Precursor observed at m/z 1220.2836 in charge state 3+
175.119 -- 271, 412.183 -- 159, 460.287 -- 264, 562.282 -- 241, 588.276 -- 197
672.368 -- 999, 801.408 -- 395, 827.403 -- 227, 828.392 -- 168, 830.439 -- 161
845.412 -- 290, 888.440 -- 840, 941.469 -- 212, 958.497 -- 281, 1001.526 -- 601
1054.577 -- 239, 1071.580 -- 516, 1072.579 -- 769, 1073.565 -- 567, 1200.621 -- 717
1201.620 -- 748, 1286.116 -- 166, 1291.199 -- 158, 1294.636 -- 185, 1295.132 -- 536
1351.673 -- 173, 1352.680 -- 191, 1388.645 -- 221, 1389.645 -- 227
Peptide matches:
1. QFGPSASAVILPEGQSQQTSFANLGAALSEPDTAIR: 90%
Modified residues: none
Mass error: +0.4 ppm
Intensity explained: 73%
Cleavages seen: 11 of 35
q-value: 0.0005
Measured neutral mass: 3657.829 Da
Order taken from the database: Q1-A6, S7-V9, P12-L24, G25-A27, P31-D32, T33-I35
Peaks accounted for:
175.119	y(1)
460.287	y(4)
672.368	y(6)
801.408	y(7)
888.440	y(8)
1001.526	y(9)
1200.621	y(12)
1294.636	y(25)++
588.276	b(6)
845.412	b(9)
958.497	b(10)
1071.580	b(11)
1286.116	y(25)-NH3++
827.403	b(9)-H2O
828.392	b(9)-NH3
941.469	b(10)-NH3
412.183	internal PEGQ
1201.620	y(12) 13C
1295.132	y(25)++ 13C

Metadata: Metaproteomic analysis of biological traces recovered from historical garments to identify proteins from humans, microbes and other organisms. Thirteen textile samples were analysed. The sample: material: biological traces on historical clothing; extract: SDS-PAGE single band, trypsin digest. Digest: trypsin. Tandem mass spectra were obtained on Orbitrap Astral.